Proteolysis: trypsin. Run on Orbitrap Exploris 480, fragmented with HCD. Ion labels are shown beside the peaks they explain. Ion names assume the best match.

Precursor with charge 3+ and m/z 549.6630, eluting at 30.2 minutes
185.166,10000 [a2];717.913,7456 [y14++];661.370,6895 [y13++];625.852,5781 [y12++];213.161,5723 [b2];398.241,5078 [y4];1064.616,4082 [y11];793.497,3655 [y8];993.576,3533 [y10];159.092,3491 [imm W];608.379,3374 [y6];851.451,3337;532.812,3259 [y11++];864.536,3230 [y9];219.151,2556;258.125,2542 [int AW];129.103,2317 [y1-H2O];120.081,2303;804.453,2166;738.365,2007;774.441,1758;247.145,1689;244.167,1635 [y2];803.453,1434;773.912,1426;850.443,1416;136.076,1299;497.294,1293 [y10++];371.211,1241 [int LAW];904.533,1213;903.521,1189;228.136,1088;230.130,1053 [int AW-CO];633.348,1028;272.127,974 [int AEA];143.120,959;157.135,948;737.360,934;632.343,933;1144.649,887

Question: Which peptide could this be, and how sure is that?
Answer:
  VLLAWAEAGKPIPGPK | almost certain

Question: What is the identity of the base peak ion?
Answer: The peak at m/z 185.166 comes from a2, that is, the first 2 residues (VL), charge 1+, minus CO.

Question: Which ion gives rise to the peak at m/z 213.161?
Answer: The ion b2 gives the peak at m/z 213.161; it corresponds to the first 2 residues (VL), charge 1+.

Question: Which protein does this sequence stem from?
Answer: Transaldolase (C3Y92_19340, A0A4P6HR27, Solidesulfovibrio carbinolicus), residues 224 to 239.